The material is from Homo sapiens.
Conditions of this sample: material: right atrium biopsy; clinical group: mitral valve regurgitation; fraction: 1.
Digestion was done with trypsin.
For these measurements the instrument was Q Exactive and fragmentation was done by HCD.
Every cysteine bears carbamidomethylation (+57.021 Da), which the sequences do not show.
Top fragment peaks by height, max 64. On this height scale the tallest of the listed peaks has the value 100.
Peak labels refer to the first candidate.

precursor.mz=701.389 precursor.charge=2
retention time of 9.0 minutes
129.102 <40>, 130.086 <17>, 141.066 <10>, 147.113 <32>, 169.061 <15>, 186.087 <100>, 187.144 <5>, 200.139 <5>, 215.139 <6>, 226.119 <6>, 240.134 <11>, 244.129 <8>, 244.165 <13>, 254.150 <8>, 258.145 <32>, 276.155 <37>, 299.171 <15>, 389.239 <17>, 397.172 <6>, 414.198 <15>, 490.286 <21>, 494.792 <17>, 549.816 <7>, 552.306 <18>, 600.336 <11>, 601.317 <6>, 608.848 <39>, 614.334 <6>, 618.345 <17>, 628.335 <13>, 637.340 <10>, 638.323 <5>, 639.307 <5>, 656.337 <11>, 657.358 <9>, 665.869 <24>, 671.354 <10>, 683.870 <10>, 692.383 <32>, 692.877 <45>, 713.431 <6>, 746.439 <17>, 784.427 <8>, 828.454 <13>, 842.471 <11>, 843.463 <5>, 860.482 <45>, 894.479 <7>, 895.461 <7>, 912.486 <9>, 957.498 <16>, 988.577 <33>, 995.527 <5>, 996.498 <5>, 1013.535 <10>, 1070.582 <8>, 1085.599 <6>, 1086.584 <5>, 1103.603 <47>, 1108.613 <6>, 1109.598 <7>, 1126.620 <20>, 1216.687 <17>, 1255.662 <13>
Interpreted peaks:
ion	m/z
y1 +K	147.113
y2 +E	276.155
y3 +L	389.239
y4 +T	490.286
y5 +Q	618.345
y6 +K	746.439
y7 +N	860.482
y8 +K	988.577
y8++	494.792
y9 +D	1103.603
y9++	552.306
y10 +L	1216.687
y10++	608.848
y11++ +N	665.869
b2 +AN	186.087
b3 +L	299.171
b4 +D	414.198
b6 +KN	656.337
b7 +K	784.427
b8 +Q	912.486
b9 +T	1013.535
b10 +L	1126.620
b11 +E	1255.662
b11++	628.335
y1-H2O	129.102
y1-NH3	130.086
y2-H2O	258.145
y5-H2O	600.336
y5-NH3	601.317
y7-H2O	842.471
y7-NH3	843.463
y9-H2O	1085.599
y9-NH3	1086.584
y11-NH3++	657.358
b2-NH3	169.061
b4-NH3	397.172
b6-H2O	638.323
b6-NH3	639.307
b8-H2O	894.479
b8-NH3	895.461
b9-H2O	995.527
b10-H2O	1108.613
b10-NH3	1109.598
parent-H2O++	692.383
parent-NH3++	692.877
int(TL-CO)	187.144
int(TL)	215.139
int(DK)	244.129
Ranked matches:
1. ANLDKNKQTLEK, probability 99%
Modifications: none
Backbone bonds with an ion: 11 of 11
Organism: Homo sapiens
Observed mass: 1400.763 Da
Stretches of unproven order: none